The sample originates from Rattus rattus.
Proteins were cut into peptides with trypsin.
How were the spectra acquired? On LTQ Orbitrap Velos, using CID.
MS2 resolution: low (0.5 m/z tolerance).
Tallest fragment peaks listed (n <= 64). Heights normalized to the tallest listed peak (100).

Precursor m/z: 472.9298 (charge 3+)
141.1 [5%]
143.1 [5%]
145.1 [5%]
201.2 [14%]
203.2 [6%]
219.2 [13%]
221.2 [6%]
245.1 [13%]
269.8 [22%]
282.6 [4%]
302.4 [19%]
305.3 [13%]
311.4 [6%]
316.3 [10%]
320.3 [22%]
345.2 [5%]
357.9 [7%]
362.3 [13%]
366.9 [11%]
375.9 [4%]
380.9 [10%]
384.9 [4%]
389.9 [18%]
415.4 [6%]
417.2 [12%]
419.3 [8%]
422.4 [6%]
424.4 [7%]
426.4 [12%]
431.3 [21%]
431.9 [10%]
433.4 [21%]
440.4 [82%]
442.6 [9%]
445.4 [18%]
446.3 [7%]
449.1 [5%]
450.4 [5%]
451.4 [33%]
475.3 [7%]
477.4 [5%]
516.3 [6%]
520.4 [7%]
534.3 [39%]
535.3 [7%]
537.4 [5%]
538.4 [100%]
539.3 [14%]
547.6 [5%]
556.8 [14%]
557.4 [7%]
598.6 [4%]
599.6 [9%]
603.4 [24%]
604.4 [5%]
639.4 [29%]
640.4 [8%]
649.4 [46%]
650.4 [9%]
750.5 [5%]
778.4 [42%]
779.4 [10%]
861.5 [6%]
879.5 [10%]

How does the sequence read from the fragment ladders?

The neutral mass of the precursor (m/z 472.9298, 3+) is 1415.768 Da.

y ladder as read from the C-terminus, with water plus a proton (19.018) as the base:
y1 451.4: +432.4 = K(+304.21)
y2 538.4: +87.0 = S
y3 639.4: +101.0 = T
What remains between the final y ion and the whole peptide (MH+)? 777.4 = a stretch of undetermined residues

Series: b; read from: N-terminus; start: a proton (1.007):
b1 362.3: +361.3 = G with the terminal +304.21
b3 534.3: +172.0 = a gap consistent with A + T, or D + G
b4 649.4: +115.1 = D
b5 778.4: +129.0 = E
b6 879.5: +101.1 = T
Mass difference, last b ion to MH+ minus H2O: 519.3 = a gap consistent with K(+304.21) + S

These steps get as far as (+304.21)-G[172.0]DETSK(+304.21), leaving the gaps open.

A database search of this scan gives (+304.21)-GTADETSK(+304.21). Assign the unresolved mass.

172.0: TA, 172.085 by calculation
Whole peptide: calculated 1415.772 Da, measured 1415.768.

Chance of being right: 99%
Assigned peaks:
538.4,y2
440.4,b6 2+
649.4,b4
778.4,b5
534.3,b3
451.4,y1
639.4,y3
320.3,y3 2+
269.8,y2 2+
433.4,y1-H2O or y5-H2O 2+
431.3,b6-H2O 2+
445.4,b2-H2O
389.9,b5 2+
539.3,y2 isotope
362.3,b1
879.5,b6
316.3,b4-H2O 2+
380.9,b5-H2O 2+
779.4,b5 isotope
650.4,b4 isotope
442.6,y5 2+
640.4,y3 isotope
520.4,y2-H2O
535.3,b3 isotope
446.3,b2-H2O isotope
516.3,b3-H2O
861.5,b6-H2O
384.9,y4 2+